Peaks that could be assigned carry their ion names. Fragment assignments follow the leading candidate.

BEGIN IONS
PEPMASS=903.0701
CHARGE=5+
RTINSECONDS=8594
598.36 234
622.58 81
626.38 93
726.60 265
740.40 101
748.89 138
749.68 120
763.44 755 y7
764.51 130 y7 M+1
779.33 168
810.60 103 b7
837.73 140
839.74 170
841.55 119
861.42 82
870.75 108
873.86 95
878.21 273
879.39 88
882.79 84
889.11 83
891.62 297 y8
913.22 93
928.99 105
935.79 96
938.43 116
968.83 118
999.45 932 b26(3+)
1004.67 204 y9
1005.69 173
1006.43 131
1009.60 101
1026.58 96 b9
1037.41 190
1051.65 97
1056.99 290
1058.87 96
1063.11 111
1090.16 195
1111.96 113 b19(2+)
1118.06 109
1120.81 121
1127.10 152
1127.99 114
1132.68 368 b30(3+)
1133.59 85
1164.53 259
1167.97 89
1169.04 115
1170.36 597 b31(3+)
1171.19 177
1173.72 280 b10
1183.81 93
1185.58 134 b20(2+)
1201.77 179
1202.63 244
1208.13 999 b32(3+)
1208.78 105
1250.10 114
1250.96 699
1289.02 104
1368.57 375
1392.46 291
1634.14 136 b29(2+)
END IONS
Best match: ISVPIHYDTFPLIEQDPQQFKDAVNVGDVQILKPGESVQF (prob. 90%)
Modified residues: none | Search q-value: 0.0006 | Protein: UPF0173 metal-dependent hydrolase NWMN_1601 (NWMN_1601, A6QHP1) | Position in protein: 190-229 | Organism: Staphylococcus aureus | Measured neutral mass: 4510.314 Da

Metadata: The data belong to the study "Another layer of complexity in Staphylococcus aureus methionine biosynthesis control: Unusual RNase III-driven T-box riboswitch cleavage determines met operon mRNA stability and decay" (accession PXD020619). The sample is from Staphylococcus aureus subsp. aureus str. Newman. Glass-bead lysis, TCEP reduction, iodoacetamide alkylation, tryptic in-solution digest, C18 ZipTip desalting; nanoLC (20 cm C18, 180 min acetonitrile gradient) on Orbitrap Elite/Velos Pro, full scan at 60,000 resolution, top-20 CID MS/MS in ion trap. Sample details: strain: Newman; material: cells; medium: chemically defined medium without methionine; treatment: methionine addition after methionine deprivation; dose: 10 mM methionine; time: 240 min after methionine addition; method: Orbitrap Elite, label-free. The proteins underwent trypsin digestion. Acquired with CID fragmentation. Fragment masses are of low resolution, good to about 0.5 m/z.